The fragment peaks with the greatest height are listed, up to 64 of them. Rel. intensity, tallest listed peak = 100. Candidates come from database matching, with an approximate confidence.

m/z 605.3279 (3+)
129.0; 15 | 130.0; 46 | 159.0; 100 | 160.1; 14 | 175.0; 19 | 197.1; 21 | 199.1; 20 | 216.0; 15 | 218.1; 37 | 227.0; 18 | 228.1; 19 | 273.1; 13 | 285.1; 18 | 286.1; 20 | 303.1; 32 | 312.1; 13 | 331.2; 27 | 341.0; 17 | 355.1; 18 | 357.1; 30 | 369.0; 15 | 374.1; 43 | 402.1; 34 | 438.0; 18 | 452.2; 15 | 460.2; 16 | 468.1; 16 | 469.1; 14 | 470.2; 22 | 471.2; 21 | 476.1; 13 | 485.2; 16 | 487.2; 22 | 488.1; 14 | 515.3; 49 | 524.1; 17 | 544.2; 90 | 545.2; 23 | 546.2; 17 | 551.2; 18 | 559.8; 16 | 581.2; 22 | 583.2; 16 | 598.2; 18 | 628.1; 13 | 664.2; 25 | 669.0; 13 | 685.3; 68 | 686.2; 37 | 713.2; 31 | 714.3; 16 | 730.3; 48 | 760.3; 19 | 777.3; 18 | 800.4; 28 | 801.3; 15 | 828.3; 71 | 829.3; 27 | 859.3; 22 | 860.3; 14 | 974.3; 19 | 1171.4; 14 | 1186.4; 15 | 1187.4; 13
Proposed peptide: KLLNEDDWDGLLAIAK
Est. probability: 99%
Mods: none
Chemical formula: C82H132N20O26
Precursor error: -0.2 ppm
Protein match: Methionine synthase (Tery_2492, Q111X5)
Protein's organism: Trichodesmium erythraeum
Stretches of unproven order: K1-L3, N4-E5, A15-K16
Annotation:
  218.1 y2
  331.2 y3
  402.1 y4
  515.3 y5
  685.3 y7
  800.4 y8
  551.2 y10²⁺
  730.3 y13²⁺
  355.1 b3
  598.2 b5
  713.2 b6
  357.1 b6²⁺
  828.3 b7
  1186.4 b10
  129.0 y1-H2O
  130.0 y1-NH3
  452.2 b4-NH3
  581.2 b5-NH3
  159.0 imm. W
  686.2 y7+i
  714.3 b6+i
  801.3 y8+i
  829.3 b7+i
  1187.4 b10+i

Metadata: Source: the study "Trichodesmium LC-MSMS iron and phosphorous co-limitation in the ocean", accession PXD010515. Organism of origin: Trichodesmium erythraeum IMS101. Recorded for this sample: strain: IMS101. Digest: trypsin. Acquired on Orbitrap Fusion. MS2 resolution: low (0.5 m/z tolerance).